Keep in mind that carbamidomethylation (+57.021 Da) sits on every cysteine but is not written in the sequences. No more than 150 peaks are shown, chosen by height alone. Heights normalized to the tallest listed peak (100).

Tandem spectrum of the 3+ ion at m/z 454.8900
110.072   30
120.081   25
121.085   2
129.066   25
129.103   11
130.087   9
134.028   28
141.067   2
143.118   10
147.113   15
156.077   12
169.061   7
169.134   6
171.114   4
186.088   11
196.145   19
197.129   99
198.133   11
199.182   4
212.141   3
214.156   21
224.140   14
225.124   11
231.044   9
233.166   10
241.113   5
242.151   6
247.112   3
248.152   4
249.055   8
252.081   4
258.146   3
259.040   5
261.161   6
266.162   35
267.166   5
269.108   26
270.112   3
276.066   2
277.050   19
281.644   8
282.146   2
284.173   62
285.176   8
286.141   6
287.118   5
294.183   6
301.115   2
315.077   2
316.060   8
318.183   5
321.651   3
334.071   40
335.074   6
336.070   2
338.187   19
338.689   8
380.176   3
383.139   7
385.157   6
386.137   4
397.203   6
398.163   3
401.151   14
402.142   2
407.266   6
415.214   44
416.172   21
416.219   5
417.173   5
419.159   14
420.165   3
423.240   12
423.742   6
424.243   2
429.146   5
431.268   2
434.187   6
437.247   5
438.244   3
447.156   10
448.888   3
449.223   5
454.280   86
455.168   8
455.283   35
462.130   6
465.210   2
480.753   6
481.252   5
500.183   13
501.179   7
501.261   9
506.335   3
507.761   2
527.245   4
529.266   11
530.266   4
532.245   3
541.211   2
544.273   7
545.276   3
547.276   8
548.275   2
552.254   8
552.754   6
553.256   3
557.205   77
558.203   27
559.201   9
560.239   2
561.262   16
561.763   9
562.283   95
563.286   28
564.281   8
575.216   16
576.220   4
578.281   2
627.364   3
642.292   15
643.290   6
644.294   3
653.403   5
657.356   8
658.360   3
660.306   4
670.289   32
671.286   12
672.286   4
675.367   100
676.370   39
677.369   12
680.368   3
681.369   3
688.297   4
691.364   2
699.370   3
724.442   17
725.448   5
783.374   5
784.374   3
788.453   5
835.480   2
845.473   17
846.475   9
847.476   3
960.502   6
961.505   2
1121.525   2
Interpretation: Q[Deamidated]ICDGILFMHK [fairly high, 95%]
Molecular formula: C60H95N15O17S2; Theoretical neutral mass: 1361.6472 Da; Precursor mass error: +0.7 ppm; Bonds covered: 8 of 10; Protein match: Myosin light chain kinase 2, skeletal/cardiac muscle (MYLK2, Q9H1R3); Protein positions: 389-399; Protein's organism: Homo sapiens; Order not fixed by the main ion series: Q1-C3
Peak annotations: 110.072 [Imm-H]; 120.081 [Imm-F]; 121.085 [Imm-F isotope]; 129.103 [y1-H2O]; 130.087 [y1-NH3]; 143.118 [internal GI-CO]; 147.113 [y1]; 171.114 [internal GI]; 225.124 [b2-H2O]; 233.166 [internal LF-CO]; 241.113 [internal MH-CO]; 261.161 [internal LF]; 266.162 [y2-H2O]; 267.166 [y2-H2O isotope]; 269.108 [internal MH]; 270.112 [internal MH isotope]; 276.066 [internal CD]; 281.644 [y4 2+]; 282.146 [y4 2+ isotope]; 284.173 [y2]; 285.176 [y2 isotope]; 286.141 [internal DGI]; 338.187 [y5 2+]; 338.689 [y5 2+ isotope]; 385.157 [b3-H2O]; 386.137 [b3-NH3]; 397.203 [y3-H2O]; 415.214 [y3]; 416.219 [y3 isotope]; 423.240 [y7 2+]; 423.742 [y7 2+ isotope]; 424.243 [y7 2+ 2nd isotope]; 431.268 [internal GILF]; 448.888 [parent-H2O 3+]; 480.753 [y8 2+]; 481.252 [y8 2+ isotope]; 500.183 [b4-H2O]; 544.273 [y4-H2O]; 545.276 [y4-H2O isotope]; 552.254 [y9-NH3 2+]; 552.754 [y9-NH3 2+ isotope]; 553.256 [y9-NH3 2+ 2nd isotope]; 557.205 [b5-H2O]; 562.283 [y4]; 563.286 [y4 isotope]; 575.216 [b5]; 576.220 [b5 isotope]; 660.306 [a6]; 670.289 [b6-H2O]; 671.286 [b6-H2O isotope]; 672.286 [b6-H2O 2nd isotope]; 675.367 [y5]; 676.370 [y5 isotope]; 677.369 [y5 2nd isotope]; 688.297 [b6]; 783.374 [b7-H2O]; 784.374 [b7-H2O isotope]; 788.453 [y6]; 845.473 [y7]; 846.475 [y7 isotope]; 847.476 [y7 2nd isotope]; 960.502 [y8]; 961.505 [y8 isotope]

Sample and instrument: Sampled organism(s): Homo sapiens. The sample was digested using trypsin. Fragmentation mode: HCD.